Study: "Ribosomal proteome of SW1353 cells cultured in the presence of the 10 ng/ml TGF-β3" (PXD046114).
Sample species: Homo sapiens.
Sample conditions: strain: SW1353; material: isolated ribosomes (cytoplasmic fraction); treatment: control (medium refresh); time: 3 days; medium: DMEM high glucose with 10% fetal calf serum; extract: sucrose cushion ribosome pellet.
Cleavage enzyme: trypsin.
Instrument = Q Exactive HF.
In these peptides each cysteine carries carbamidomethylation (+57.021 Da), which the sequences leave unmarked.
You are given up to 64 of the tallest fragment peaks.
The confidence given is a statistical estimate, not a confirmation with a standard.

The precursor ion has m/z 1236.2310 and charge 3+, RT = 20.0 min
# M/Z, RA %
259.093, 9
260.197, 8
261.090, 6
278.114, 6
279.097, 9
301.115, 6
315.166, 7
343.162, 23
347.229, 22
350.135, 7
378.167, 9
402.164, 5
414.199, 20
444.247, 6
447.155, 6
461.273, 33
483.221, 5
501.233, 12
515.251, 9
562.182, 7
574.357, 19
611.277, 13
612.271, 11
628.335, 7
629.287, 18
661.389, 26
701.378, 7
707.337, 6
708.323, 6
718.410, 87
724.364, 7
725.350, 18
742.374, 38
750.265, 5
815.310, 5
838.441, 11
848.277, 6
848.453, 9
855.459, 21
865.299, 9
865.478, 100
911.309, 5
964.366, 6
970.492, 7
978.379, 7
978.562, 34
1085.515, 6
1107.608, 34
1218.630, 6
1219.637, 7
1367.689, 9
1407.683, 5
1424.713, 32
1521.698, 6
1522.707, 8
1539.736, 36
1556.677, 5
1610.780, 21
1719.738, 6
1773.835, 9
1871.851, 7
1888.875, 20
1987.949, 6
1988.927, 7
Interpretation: NIDASQLLDDGNGENYVDYADGMEEIFGSLNSLK
Estimated confidence: secure, 99%
Modified residues: none
Error: +2.2 ppm
Explained intensity: 89%
Bond coverage: 25 of 33
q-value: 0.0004
Protein match: Collagen alpha-1(V) chain (COL5A1, P20908)
Residues: 1586-1619
Protein's organism: Homo sapiens
Measured neutral mass: 3705.671 Da
Residues the ladder does not order: N1-D3, G11-N15, M23-E24, L33-K34
Assignments: y2 at 260.197, y3 at 347.229, y4 at 461.273, y5 at 574.357, y6 at 661.389, y7 at 718.410, y8 at 865.478, y9 at 978.562, y10 at 1107.608, y12 at 1367.689, y13 at 1424.713, y14 at 1539.736, y15 at 1610.780, y16 at 1773.835, y17 at 1888.875, y18 at 1987.949, b3 at 343.162, b4 at 414.199, b5 at 501.233, b6 at 629.287, b7 at 742.374, b8 at 855.459, b9 at 970.492, b10 at 1085.515, b15 at 1556.677, b16 at 1719.738, y4-NH3 at 444.247, y7-NH3 at 701.378, y8-NH3 at 848.453, y11-H2O at 1218.630, y13-NH3 at 1407.683, y14-NH3 at 1522.707, y17-NH3 at 1871.851, b5-H2O at 483.221, b6-H2O at 611.277, b7-H2O at 724.364, b7-NH3 at 725.350, b8-NH3 at 838.441, a3 at 315.166, internal-EE at 259.093, internal-ME at 261.090, internal-NY at 278.114, internal-DY at 279.097, internal-NGE at 301.115, internal-DYA at 350.135, internal-YVD at 378.167, internal-DASQ at 402.164, internal-GMEE at 447.155, y11-H2O+i at 1219.637